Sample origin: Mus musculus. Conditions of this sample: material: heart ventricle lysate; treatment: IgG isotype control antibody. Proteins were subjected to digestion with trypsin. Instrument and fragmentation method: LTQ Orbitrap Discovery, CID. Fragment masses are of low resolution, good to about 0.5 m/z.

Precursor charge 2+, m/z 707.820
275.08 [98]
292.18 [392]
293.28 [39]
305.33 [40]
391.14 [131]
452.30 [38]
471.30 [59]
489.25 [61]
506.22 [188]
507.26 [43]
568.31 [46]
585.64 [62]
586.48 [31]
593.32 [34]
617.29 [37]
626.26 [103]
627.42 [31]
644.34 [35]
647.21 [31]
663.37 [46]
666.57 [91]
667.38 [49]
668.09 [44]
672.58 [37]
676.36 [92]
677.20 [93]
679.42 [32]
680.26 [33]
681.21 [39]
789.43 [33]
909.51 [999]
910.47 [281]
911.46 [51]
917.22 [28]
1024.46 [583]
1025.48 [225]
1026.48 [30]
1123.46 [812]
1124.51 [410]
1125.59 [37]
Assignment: YQVDPDAC(+71.04)FSAK
Probability correct: 75%
Runners-up: other 25%
Marked peaks: y3 = 305.33, y4 = 452.30, y5 = 626.26, y8 = 909.51, y9 = 1024.46, y10 = 1123.46, b2 = 292.18, b3 = 391.14, b4 = 506.22, b7 = 789.43, y6-H2O = 679.42, y6-NH3 = 680.26, b2-NH3 = 275.08, b4-NH3 = 489.25, b4 13C = 507.26, y5 13C = 627.42, y8 13C = 910.47, y9 13C = 1025.48, y10 13C = 1124.51